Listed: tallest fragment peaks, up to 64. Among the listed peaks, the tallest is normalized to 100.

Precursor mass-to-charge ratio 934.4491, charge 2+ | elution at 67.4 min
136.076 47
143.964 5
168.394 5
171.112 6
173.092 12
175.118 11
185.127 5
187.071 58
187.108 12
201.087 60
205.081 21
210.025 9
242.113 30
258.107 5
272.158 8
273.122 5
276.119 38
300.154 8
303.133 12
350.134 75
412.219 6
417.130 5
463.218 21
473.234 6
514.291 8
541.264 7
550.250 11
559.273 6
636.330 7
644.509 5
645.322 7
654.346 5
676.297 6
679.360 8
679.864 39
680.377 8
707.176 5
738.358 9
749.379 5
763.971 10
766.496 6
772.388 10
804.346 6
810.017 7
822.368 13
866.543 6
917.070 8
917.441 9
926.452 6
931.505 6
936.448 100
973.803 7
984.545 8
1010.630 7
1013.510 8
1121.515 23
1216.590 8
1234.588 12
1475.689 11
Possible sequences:
1. GEYLSGSQLDALSATVAEG (99%)
Mods: none
Molecular formula: C79H126N20O32
Precursor error: -0.6 ppm
Intensity explained: 54%
Bond coverage: 9 of 18
Termini: one end was not made by the enzyme
Order taken from the database: G1-E2, G6-Q8, L9-A11, S13-V16, E18-G19
Marked peaks:
immonium Y: 136.076
VA internal: 171.112
AT internal: 173.092
AL internal: 185.127
b2: 187.071
AE internal: 201.087
y2: 205.081
y3-H2O: 258.107
ALS internal: 272.158
GSQ internal: 273.122
y3: 276.119
LDA internal: 300.154
b3: 350.134
b4: 463.218
b5: 550.250
b7-H2O: 676.297
b8-H2O: 804.346
b8: 822.368
b9-H2O: 917.441
b11: 1121.515
b12-H2O: 1216.590
b12: 1234.588
b15-H2O: 1475.689

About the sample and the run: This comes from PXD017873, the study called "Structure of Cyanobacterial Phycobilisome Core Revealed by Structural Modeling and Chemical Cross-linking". The sample material stems from Synechocystis sp. PCC 6803 substr. GT-S. The sample: treatment: BS3 chemical cross-linking. Proteins were proteolysed with trypsin. Analysis was carried out on Q Exactive HF.